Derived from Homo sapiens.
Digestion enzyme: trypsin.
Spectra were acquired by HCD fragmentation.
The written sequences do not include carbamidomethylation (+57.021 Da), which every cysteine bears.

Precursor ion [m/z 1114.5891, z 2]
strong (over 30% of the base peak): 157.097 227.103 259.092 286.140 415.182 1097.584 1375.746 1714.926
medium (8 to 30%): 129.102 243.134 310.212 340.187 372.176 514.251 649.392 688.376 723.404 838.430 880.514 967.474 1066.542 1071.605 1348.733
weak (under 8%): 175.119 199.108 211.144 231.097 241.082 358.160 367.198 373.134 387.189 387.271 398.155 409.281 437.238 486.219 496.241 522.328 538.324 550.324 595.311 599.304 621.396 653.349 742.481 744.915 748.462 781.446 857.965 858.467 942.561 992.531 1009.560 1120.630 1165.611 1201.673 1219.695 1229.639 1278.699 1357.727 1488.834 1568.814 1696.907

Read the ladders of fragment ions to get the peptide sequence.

Precursor: m/z 1114.5891; charge: 2+; neutral mass: 2227.164 Da.

y ladder from the C-terminus, baseline water + proton = 19.018:
y ion 367.198: +348.180 = a gap, left open
y ion 496.241: +129.043 = E
y ion 595.311: +99.070 = V
y ion 723.404: +128.093 = K
y ion 838.430: +115.026 = D
y ion 967.474: +129.044 = E
y ion 1066.542: +99.068 = V
y ion 1165.611: +99.069 = V
y ion 1278.699: +113.088 = L/I
y ion 1375.746: +97.047 = P
y ion 1488.834: +113.088 = L/I
y ion 1714.926: +226.092 = a gap that could be E + P
Taking the last y ion from MH+ leaves 513.24 = a gap, left open

Reading the b ions from the N-terminus, with a proton (1.007) as the start:
b ion 157.097: +156.090 = a gap that could be R, or G + V
b ion 286.140: +129.043 = E
b ion 415.182: +129.042 = E
b ion 514.251: +99.069 = V

What the steps support is <156.090>EEV<226.092>LPLVVEDKVE<348.180>; they leave the rest open. L is written for L/I.

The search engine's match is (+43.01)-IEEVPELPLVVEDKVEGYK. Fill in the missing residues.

The gap of 156.090 is (+43.01)-I, calculated 156.090.
The gap of 226.092 is PE, calculated 226.095.
The gap of 348.180 is GYK, calculated 348.180.
The whole peptide comes to 2227.162 Da, against 2227.164 measured.

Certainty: 99%
Peak identities: a1 (129.102), b1 (157.097), int(PE-CO) (199.108), int(LP) (211.144), int(PE) (227.103), int(EE-CO) (231.097), int(EE-H2O) (241.082), int(EL) (243.134), int(EE) (259.092), b2 (286.140), int(PLV) (310.212), int(PEL) (340.187), int(EEV) (358.160), y3 (367.198), a3 (387.189), int(PLVV) (409.281), b3 (415.182), int(PELP) (437.238), y4 (496.241), b4 (514.251), int(PLVVE) (538.324), int(PELPL) (550.324), y5 (595.311), int(PELPLV) (649.392), int(PLVVED) (653.349), y12^2 (688.376), y6 (723.404), y13^2 (744.915), y7 (838.430), y15^2 (857.965), b15-NH3^2 (858.467), y8 (967.474), y9 (1066.542), y10 (1165.611), y11 (1278.699), y12-H2O (1357.727), y12 (1375.746), y13 (1488.834), y15-H2O (1696.907), y15 (1714.926)